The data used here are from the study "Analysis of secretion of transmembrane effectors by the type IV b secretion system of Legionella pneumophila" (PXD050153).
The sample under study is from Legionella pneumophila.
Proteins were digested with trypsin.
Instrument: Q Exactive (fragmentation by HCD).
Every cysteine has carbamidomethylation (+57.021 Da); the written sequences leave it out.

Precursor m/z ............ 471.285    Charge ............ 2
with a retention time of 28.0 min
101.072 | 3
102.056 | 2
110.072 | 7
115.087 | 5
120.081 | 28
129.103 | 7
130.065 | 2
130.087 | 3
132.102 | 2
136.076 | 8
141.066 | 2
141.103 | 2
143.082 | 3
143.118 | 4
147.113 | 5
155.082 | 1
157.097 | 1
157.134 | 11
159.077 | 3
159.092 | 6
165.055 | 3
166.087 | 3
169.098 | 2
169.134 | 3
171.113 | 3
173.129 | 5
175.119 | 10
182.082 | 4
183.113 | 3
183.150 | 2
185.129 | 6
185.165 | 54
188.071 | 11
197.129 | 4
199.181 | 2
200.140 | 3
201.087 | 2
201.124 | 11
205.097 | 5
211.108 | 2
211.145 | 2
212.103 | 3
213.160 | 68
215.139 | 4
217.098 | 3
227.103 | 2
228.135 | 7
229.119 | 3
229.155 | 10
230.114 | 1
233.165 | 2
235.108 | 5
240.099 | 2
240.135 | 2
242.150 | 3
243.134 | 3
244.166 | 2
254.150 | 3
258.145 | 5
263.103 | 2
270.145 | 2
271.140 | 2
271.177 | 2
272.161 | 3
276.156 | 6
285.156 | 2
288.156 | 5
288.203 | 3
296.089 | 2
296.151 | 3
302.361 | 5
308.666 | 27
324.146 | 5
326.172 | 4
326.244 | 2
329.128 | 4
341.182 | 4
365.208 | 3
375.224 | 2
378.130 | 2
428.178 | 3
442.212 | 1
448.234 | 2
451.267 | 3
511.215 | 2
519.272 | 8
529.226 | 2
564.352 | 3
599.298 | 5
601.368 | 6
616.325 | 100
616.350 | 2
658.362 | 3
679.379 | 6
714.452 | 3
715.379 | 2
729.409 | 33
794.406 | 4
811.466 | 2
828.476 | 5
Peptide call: IVIPACIR (99%)
Calculated mass: 940.5528 Da
Bonds covered: 7 of 7
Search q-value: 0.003
From protein: Phosphate acyltransferase (plsX, Q5ZVP8)
Protein positions: 19-26
Observed mass: 940.555 Da
Cleavage: one end was not made by the enzyme
Order taken from the database: none
Labelled peaks: {"y1": 175.12, "y2": 288.20, "y3": 448.23, "y4": 519.27, "y5": 616.33, "y5^2+": 308.67, "y6": 729.41, "y6^2+": 365.21, "y7": 828.48, "b2": 213.16, "b3": 326.24, "y2-NH3": 271.18, "y5-NH3": 599.30, "a2": 185.17, "int(PA-CO)": 141.10, "int(PA)": 169.10, "int(IP-CO)": 183.15, "int(IP)": 211.15, "int(PAC)": 329.13, "int(IPAC)": 442.21}